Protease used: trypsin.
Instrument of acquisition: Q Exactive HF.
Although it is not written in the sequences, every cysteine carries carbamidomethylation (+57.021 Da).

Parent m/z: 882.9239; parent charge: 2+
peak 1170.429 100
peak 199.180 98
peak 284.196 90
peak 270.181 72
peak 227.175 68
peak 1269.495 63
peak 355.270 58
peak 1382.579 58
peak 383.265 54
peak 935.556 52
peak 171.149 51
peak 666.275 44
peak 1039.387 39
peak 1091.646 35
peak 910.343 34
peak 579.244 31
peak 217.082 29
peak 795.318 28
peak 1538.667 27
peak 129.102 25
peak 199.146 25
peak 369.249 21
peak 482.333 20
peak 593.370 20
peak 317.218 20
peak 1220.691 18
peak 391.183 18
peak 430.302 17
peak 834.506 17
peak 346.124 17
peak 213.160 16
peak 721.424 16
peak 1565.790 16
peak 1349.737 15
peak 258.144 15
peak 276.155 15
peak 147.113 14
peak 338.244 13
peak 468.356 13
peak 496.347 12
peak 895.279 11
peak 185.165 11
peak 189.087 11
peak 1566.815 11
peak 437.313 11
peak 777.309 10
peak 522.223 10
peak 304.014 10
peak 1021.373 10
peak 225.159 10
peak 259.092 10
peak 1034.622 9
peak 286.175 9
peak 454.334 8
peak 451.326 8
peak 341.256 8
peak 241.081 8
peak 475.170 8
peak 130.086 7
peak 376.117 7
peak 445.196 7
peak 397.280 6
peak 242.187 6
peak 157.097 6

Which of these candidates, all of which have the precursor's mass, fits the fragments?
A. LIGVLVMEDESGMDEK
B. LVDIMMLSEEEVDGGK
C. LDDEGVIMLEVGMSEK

The answer is A.

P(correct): 0.99
Peak annotations:
- 147.113: y(1)
- 276.155: y(2)
- 391.183: y(3)
- 522.223: y(4)
- 579.244: y(5)
- 666.275: y(6)
- 795.318: y(7)
- 910.343: y(8)
- 1039.387: y(9)
- 1170.429: y(10)
- 1269.495: y(11)
- 1382.579: y(12)
- 1538.667: y(14)
- 227.175: b(2)
- 284.196: b(3)
- 383.265: b(4)
- 496.347: b(5)
- 129.102: y(1)-H2O
- 130.086: y(1)-NH3
- 258.144: y(2)-H2O
- 777.309: y(7)-H2O
- 1021.373: y(9)-H2O
- 199.180: a(2)
- 355.270: a(4)
- 468.356: a(5)
- 157.097: internal GV
- 185.165: internal VL-CO
- 189.087: internal ES-CO
- 213.160: internal VL
- 217.082: internal ES
- 270.181: internal IGV
- 369.249: internal GVLV
- 376.117: internal MED
Probable co-eluting peptide: VVSEEEGVTLQYLGIK/2 at m/z 882.48, with b(2) 199.146, b(3) 286.175, y(3) 317.218, y(4) 430.302, y(6) 721.424, y(7) 834.506, y(8) 935.556, y(9) 1034.622, y(10) 1091.646, y(11) 1220.691, y(12) 1349.737